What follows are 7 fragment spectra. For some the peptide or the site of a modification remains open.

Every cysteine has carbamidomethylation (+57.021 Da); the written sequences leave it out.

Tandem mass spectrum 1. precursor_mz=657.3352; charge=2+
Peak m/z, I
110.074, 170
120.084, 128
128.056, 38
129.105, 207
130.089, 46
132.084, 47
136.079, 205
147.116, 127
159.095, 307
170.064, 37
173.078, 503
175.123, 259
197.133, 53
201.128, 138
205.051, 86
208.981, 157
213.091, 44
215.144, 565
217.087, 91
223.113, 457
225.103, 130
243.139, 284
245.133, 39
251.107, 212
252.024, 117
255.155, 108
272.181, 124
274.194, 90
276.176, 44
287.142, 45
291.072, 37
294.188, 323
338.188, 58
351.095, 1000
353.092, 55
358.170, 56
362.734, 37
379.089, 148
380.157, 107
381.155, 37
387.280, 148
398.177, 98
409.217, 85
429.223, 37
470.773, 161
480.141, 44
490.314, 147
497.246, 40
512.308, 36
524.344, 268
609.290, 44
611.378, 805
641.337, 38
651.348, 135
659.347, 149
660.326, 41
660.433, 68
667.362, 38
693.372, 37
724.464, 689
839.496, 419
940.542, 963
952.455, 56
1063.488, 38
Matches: {"NCVTDISHLVR": 0.60}
Identified fragments:
mz,ion
362.73,y6^2
470.77,y8^2
110.07,imm(H)

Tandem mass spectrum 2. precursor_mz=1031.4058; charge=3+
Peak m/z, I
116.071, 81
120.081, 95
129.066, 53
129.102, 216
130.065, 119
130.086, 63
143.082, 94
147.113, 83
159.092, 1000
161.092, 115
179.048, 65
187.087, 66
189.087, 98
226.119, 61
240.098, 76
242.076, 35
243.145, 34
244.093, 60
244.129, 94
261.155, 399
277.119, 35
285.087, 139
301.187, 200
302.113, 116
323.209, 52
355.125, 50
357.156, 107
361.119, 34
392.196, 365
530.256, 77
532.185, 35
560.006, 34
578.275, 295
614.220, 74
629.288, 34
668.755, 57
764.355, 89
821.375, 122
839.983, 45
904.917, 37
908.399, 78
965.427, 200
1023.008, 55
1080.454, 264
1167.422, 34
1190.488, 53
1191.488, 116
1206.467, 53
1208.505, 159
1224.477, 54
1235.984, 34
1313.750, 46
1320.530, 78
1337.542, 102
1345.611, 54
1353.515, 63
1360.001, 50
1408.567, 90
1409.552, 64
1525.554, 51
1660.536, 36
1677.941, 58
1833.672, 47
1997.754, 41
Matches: {"STWDNDN(+0.98)DKFEGNCAEQDGSGWWMNK": 0.50, "STWDN(+0.98)DNDKFEGNCAEQDGSGWWMNK": 0.45}
The doubt is over which residue is modified.
Protein: Fibrinogen gamma chain (FGG, P02679)
Protein positions: 339-364
Identified fragments for the first candidate:
mz,ion
147.11,y1
261.16,y2
392.20,y3
578.28,y4
764.36,y5
821.38,y6
908.40,y7
965.43,y8
1080.45,y9
1208.51,y10
1337.54,y11
1408.57,y12
189.09,b2
1224.48,b10
1353.52,b11
129.10,y1-H2O
130.09,y1-NH3
243.15,y2-H2O
244.13,y2-NH3
1190.49,y10-H2O
1191.49,y10-NH3
1320.53,y11-NH3
1997.75,y17-H2O
1235.98,y21-H2O^2
357.16,b3-H2O
1206.47,b10-H2O
668.76,b11-NH3^2
161.09,a2
244.09,internal QD
277.12,internal FE
302.11,internal WD
361.12,internal CAE
120.08,imm(F)
159.09,imm(W)

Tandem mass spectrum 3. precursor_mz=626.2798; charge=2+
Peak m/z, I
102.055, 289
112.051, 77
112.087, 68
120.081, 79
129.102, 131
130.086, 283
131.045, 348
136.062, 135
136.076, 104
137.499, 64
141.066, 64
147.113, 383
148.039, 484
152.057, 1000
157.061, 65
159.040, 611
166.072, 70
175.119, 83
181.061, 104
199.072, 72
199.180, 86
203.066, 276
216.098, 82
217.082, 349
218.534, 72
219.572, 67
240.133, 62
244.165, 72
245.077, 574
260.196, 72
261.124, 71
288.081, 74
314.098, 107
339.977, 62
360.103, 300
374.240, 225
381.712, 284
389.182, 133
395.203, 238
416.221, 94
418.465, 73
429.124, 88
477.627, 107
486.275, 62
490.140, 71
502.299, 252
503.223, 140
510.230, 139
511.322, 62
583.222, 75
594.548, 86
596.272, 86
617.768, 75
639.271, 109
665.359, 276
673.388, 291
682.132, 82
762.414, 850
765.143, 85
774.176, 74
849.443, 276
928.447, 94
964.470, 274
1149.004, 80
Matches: {"(+43.01)-DEDSPYQNIK": 0.99}
Matched intensity: 45%
Protein: Spermine synthase (SMS, P52788)
Protein positions: 142-151
Identified fragments:
mz,ion
147.11,y1
260.20,y2
374.24,y3
502.30,y4
665.36,y5
762.41,y6
381.71,y6^2
849.44,y7
964.47,y8
159.04,b1
288.08,b2
490.14,b4
129.10,y1-H2O
130.09,y1-NH3
416.22,y7-H2O^2
131.05,a1
617.77,precursor-NH3^2
389.18,internal PYQ
503.22,internal PYQN
102.06,imm(E)
136.08,imm(Y)

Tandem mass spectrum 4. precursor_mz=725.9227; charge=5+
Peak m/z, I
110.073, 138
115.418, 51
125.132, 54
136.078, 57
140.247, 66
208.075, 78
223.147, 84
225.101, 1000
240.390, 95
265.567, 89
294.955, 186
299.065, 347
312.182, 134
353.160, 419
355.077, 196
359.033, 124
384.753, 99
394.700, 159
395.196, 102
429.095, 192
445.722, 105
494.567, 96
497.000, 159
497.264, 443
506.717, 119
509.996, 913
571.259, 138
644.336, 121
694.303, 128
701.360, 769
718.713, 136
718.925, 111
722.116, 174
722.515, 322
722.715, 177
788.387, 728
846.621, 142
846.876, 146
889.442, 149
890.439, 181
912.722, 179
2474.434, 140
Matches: {"(+43.01)-RQSSYGQHGSGSSQSSGYGQHGSNSGQTSGFGQHR": 0.60}
Identified fragments:
mz,ion
312.18,y2
497.26,y4
644.34,y5
701.36,y6
788.39,y7
394.70,y7^2
889.44,y8
353.16,b6-NH3^2
722.52,precursor-NH3^5
110.07,imm(H)
136.08,imm(Y)
722.72,precursor-NH3^5 isotope

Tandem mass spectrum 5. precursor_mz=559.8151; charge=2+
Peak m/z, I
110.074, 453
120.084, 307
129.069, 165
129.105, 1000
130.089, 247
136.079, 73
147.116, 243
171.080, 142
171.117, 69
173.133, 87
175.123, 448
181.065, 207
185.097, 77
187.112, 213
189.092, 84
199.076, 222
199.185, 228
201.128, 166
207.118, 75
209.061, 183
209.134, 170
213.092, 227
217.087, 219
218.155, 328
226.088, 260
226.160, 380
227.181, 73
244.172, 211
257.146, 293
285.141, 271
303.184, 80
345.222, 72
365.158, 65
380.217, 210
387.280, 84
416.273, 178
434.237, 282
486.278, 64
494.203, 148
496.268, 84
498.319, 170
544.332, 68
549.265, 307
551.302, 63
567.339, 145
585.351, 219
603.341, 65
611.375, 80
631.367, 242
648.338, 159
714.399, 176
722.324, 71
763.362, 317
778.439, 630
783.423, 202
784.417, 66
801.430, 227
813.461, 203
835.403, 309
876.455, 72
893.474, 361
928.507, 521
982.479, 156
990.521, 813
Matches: {"KPDFSKLQR": 0.90}
Matched intensity: 12%
Protein: Histone chaperone ASF1A (ASF1A, Q9Y294)
Protein positions: 129-137
Identified fragments:
mz,ion
893.47,y7
990.52,y8
876.46,y7-NH3
551.30,precursor-NH3^2
120.08,imm(F)

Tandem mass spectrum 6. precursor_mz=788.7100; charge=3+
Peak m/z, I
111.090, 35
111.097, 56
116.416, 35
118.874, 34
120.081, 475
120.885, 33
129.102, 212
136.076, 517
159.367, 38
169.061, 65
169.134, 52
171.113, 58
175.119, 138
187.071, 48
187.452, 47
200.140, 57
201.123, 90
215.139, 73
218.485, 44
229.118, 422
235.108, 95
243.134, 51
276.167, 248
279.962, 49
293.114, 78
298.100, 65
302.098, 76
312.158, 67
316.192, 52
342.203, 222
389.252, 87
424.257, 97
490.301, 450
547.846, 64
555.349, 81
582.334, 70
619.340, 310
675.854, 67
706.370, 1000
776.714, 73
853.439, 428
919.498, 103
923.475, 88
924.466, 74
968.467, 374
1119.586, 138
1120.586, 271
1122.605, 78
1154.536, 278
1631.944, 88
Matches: {"(+43.01)-RIEIESFYEGEDFSETLTR": 0.90}
Matched intensity: 62%
Protein: Endoplasmic reticulum chaperone BiP (HSPA5, P11021)
Protein positions: 306-324
Identified fragments:
mz,ion
175.12,y1
276.17,y2
389.25,y3
490.30,y4
619.34,y5
706.37,y6
853.44,y7
968.47,y8
1154.54,y10
169.06,internal EG-H2O
187.07,internal EG
215.14,internal TL
235.11,internal SF
243.13,internal IE
293.11,internal YE
302.10,internal GED
120.08,imm(F)
136.08,imm(Y)

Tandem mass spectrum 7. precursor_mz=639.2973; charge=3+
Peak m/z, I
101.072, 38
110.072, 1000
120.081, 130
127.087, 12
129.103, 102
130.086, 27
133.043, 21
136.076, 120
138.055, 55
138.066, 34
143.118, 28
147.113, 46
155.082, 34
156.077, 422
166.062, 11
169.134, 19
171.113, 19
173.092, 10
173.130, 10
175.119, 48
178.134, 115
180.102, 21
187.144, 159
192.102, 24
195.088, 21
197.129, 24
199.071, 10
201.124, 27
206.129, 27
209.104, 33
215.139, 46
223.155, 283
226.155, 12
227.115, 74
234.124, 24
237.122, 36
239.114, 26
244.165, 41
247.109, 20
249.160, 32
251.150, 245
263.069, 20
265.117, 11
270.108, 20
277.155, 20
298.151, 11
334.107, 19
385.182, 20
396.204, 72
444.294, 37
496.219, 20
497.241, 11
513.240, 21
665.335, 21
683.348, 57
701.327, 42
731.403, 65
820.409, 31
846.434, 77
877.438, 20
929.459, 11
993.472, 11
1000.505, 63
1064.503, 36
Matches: {"HLYTADM(+15.99)FTHGIQSAAH": 0.99}
Matched intensity: 71%
Protein: Thioredoxin domain-containing protein 5 (TXNDC5, Q8NBS9)
Protein positions: 64-80
Identified fragments:
mz,ion
156.08,y1
227.12,y2
298.15,y3
385.18,y4
513.24,y5
683.35,y7
820.41,y8
251.15,b2
701.33,b6
138.07,y1-H2O
209.10,y2-H2O
496.22,y5-NH3
665.34,y7-H2O
396.20,b3-H2O
223.16,a2
143.12,internal GI-CO
155.08,internal TA-H2O
171.11,internal GI
173.09,internal TA
195.09,internal HG
237.12,internal YT-CO
239.11,internal TH
247.11,internal YT-H2O
249.16,internal LY-CO
263.07,internal DM(+15.99)
265.12,internal YT
277.16,internal LY
334.11,internal ADM(+15.99)
101.07,imm(Q)
110.07,imm(H)
120.08,imm(F)
136.08,imm(Y)

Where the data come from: The sample was obtained from Homo sapiens. Note that fragmentation was by HCD.